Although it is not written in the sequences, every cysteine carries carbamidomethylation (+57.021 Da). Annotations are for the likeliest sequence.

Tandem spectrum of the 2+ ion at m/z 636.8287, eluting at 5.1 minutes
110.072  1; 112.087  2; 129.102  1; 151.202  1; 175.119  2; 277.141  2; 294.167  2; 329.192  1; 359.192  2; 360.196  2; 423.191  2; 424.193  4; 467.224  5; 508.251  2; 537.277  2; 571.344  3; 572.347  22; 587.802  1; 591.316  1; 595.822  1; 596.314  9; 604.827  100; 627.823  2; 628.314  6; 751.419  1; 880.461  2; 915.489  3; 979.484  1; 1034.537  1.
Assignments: {"175.12": "y1 +R", "979.48": "y8", "294.17": "b2 +HR", "751.42": "b6", "880.46": "b7 +E", "329.19": "y3-CH4SO", "915.49": "y8-CH4SO", "277.14": "b2-NH3", "1034.54": "b9-CH4SO", "604.83": "precursor-CH4SO^2+", "627.82": "precursor-H2O^2+", "628.31": "precursor-NH3^2+", "110.07": "imm H", "112.09": "imm R-NH3"}
Putative peptide: HRISKEEAM(ox)R
Certainty: 0.90
Molecular formula: C51H89N19O17S | Precursor mass error: +1.9 ppm | Explained intensity: 68% | Bond coverage: 4 of 9 | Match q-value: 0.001 | Source protein: Large ribosomal subunit protein uL5 (RPL11, P62913) | Protein's organism: Homo sapiens

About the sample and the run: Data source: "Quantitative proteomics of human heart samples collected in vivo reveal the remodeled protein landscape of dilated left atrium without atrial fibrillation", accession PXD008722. The sample analysed here came from Homo sapiens. Enzyme used for proteolysis: trypsin. Mass spectrometer Q Exactive, fragmentation HCD.